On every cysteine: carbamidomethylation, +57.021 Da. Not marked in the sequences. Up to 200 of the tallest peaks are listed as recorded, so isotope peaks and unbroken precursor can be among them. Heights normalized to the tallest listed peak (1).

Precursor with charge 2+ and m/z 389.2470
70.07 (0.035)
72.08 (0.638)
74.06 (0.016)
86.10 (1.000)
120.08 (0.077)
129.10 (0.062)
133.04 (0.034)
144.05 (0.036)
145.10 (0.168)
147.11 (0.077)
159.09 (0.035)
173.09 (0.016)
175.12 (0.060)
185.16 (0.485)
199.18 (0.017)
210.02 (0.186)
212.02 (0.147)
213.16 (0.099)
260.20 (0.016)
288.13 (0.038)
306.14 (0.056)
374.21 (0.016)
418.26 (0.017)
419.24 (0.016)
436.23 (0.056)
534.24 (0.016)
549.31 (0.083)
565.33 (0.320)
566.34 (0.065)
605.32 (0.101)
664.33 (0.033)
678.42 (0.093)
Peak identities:
147.11 → y1
260.20 → y2
418.26 → y4
565.33 → y5
678.42 → y6
213.16 → b2
129.10 → y1-H2O
185.16 → a2
288.13 → int FSA-H2O
306.14 → int FSA
72.08 → imm(V)
86.10 → imm(L/I)
120.08 → imm(F)
566.34 → y5 iso1
Shortlist:
#1 VLFSAIK, probability 0.99
Formula: C38H64N8O9 | Calculated mass: 776.4796 Da | Precursor mass error: -0.2 ppm | Matched intensity: 74% | Backbone bonds with an ion: 5 of 6 | Measured neutral mass: 776.479 Da

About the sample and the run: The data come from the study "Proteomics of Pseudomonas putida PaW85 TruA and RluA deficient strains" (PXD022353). The biological material was derived from Pseudomonas putida KT2440. Recorded for this sample: strain: PaW85 (KT2440 isogenic); material: whole cells; genotype: rluA deletion; medium: M9 glucose + casamino acids; time: mid-log phase. The proteins had been digested by trypsin. Which instrument? LTQ Orbitrap XL.